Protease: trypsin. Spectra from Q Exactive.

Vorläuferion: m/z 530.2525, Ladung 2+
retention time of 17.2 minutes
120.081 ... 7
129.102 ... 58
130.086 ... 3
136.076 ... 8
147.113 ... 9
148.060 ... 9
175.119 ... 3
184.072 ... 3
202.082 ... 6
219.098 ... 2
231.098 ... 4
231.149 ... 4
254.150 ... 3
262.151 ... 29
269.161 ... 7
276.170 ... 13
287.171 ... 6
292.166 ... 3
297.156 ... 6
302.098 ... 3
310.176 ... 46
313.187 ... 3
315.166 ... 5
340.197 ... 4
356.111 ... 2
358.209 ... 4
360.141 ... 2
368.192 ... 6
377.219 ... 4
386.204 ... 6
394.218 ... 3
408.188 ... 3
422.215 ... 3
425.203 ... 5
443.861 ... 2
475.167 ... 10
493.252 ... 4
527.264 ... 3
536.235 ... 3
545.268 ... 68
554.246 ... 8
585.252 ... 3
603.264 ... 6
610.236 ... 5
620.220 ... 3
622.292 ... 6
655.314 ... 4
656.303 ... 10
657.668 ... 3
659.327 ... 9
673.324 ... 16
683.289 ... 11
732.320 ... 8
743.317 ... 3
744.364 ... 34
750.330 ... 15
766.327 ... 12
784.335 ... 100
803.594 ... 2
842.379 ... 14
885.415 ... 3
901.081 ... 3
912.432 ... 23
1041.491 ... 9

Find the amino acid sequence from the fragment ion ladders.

The neutral mass of the precursor (m/z 530.2525, 2+) is 1058.490 Da.

For the y series, read from the C-terminus and start from water plus a proton (19.018):
y1 147.113: +128.095 = K
y2 310.176: +163.063 = Y
y3 425.203: +115.027 = D
y4 554.246: +129.043 = E
y5 683.289: +129.043 = E
y6 784.335: +101.046 = T
y7 912.432: +128.097 = K
What remains between the final y ion and the whole peptide (MH+)? 147.07 = F

b series from the N-terminal end, starting value H+ (1.007):
b2 276.170: +275.163 = a gap that may be F + K (this step gives no order)
b3 377.219: +101.049 = T
b(n) 750.330: +373.111 = residues left unassigned
From the end of the b ladder to the whole peptide (MH+, less water): 291.16 = a gap that may be K + Y (this step gives no order)

For the matched peptide, FKTEEDYK, the calculated mass is 1058.492 Da.

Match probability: 99%
Ion assignments: {"147.11": "y1", "310.18": "y2", "425.20": "y3", "554.25": "y4", "683.29": "y5", "784.34": "y6", "912.43": "y7", "276.17": "b2", "377.22": "b3", "750.33": "b6", "129.10": "y1-H2O", "130.09": "y1-NH3", "292.17": "y2-H2O", "536.24": "y4-H2O", "766.33": "y6-H2O", "732.32": "b6-H2O", "231.10": "TE internal", "360.14": "TEE internal", "475.17": "TEED internal", "120.08": "immonium F", "136.08": "immonium Y"}